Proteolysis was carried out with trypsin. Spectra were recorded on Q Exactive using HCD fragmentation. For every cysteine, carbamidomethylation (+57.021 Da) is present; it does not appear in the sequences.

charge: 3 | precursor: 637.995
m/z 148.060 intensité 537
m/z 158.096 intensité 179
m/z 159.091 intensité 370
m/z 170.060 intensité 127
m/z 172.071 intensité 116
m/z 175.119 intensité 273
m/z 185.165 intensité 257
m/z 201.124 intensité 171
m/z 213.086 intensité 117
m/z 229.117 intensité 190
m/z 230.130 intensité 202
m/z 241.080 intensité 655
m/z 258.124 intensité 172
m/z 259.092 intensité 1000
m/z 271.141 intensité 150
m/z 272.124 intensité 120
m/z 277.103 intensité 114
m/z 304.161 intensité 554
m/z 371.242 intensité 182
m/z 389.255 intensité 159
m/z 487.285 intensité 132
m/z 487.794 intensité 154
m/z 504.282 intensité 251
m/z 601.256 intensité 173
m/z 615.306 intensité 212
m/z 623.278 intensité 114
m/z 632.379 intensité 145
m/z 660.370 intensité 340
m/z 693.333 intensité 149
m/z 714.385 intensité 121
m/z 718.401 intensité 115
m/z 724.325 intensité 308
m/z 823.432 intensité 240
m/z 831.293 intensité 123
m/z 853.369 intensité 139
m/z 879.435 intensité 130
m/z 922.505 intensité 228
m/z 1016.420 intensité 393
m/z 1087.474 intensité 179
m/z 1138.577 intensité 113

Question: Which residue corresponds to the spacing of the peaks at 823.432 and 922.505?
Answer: Delta = 99.073; match: valine (V) (residue mass 99.068).

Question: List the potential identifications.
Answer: KFLDGVYVSEKGNVVEE
Estimated probability: 0.99

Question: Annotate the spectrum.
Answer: {"148.060": "y1", "259.092": "y2-H2O", "271.141": "int GNV", "272.124": "int DGV", "277.103": "y2", "371.242": "b3-H2O", "389.255": "b3", "504.282": "b4", "632.379": "a6", "660.370": "b6", "823.432": "b7", "922.505": "b8", "1138.577": "b10"}

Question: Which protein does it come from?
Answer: Large ribosomal subunit protein uL6 alpha-beta domain-containing protein (MMYC01_203019, A0A175W821), residues 227 to 243.